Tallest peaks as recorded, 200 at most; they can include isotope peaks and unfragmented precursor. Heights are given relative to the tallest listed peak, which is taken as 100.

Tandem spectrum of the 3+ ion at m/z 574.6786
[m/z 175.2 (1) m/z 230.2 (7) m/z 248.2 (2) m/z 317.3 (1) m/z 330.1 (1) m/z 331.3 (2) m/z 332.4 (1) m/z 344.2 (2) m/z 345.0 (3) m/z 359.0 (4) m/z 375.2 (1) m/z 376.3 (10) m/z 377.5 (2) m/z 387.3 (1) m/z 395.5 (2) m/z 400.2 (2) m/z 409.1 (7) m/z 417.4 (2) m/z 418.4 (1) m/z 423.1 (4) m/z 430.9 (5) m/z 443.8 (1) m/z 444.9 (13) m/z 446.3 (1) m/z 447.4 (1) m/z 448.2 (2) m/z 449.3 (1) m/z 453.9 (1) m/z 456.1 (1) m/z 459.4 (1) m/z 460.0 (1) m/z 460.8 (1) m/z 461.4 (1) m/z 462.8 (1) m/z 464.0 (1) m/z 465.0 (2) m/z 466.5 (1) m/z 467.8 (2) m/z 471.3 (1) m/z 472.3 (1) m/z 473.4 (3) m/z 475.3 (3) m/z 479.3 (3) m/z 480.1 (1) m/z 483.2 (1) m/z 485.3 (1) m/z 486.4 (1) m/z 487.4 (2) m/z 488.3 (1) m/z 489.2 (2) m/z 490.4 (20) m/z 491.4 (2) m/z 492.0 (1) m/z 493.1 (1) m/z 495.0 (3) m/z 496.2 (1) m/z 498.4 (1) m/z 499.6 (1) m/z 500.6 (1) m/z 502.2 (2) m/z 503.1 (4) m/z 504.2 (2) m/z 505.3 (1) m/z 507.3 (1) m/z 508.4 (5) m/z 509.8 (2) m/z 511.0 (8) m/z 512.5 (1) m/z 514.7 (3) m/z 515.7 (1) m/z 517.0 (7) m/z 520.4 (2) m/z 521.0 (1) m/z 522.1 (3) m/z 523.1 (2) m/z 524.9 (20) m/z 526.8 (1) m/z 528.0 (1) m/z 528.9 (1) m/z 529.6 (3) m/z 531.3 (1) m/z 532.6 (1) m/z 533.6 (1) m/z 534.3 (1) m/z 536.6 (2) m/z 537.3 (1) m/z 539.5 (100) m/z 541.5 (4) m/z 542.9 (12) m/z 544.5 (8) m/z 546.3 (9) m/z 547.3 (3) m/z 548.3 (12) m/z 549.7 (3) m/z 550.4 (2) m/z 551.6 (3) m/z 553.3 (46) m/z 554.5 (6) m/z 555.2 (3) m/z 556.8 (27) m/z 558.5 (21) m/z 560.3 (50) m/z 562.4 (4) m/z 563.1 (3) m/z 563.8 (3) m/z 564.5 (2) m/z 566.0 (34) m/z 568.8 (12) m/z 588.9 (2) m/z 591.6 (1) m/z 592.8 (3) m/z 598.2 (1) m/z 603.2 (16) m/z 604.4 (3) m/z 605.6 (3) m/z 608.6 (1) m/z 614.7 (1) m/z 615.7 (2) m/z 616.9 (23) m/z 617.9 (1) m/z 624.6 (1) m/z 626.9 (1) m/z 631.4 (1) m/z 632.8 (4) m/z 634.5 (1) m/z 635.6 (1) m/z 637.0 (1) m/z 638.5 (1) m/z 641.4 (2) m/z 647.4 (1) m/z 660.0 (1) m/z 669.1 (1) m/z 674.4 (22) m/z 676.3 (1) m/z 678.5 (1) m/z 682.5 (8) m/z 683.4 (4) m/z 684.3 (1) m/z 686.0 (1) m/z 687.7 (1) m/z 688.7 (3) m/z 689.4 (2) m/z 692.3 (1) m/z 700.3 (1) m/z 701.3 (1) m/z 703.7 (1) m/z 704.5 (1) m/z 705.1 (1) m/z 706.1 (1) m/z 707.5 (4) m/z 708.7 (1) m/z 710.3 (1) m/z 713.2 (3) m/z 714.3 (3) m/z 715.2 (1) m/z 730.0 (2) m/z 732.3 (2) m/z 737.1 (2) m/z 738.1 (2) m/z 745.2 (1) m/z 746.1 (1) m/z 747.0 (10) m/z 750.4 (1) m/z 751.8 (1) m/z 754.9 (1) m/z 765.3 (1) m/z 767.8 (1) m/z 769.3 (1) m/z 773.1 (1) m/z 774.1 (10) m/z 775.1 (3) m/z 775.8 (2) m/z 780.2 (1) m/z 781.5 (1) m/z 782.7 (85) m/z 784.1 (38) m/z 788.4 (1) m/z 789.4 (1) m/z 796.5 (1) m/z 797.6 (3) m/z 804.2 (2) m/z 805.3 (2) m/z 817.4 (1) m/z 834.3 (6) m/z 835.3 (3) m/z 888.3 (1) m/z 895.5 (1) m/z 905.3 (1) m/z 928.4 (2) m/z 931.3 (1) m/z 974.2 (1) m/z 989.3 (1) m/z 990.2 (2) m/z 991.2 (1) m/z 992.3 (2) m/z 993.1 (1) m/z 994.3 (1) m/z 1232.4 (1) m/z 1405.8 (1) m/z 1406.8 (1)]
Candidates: {"[TMT6plex]-EK[TMT6plex]TAC[Carbamidomethyl]AINK[TMT6plex]": "99%"}
PTMs: a TMT 6/10/11-plex tag on the N-terminus, a TMT 6/10/11-plex tag on K2, carbamidomethylation on C5 and a TMT 6/10/11-plex tag on K9 | Chemical formula: C66[13C]12H135N16[15N]3O21S | Theoretical neutral mass: 1721.0114 Da | Bond coverage: 6 of 8 | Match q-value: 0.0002
Fragment annotation: 376.3 y1, 490.4 y2, 603.2 y3, 674.4 y4, 682.5 y8 2+, 444.9 b4 2+, 524.9 b5 2+, 560.3 b6 2+, 616.9 b7 2+, 473.4 y2-NH3, 568.8 precursor-H2O 3+, 377.5 y1 isotope, 491.4 y2 isotope

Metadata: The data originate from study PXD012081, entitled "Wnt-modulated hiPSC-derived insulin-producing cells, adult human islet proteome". Biological source: Homo sapiens. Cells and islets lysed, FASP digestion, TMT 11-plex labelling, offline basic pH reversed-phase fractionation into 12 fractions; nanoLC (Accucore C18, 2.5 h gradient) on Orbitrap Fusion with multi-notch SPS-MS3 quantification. The digesting enzyme was trypsin. The mass spectrometer used was Orbitrap Fusion, with CID as the fragmentation method. Fragments were measured at unit resolution, so match them within 0.5 m/z.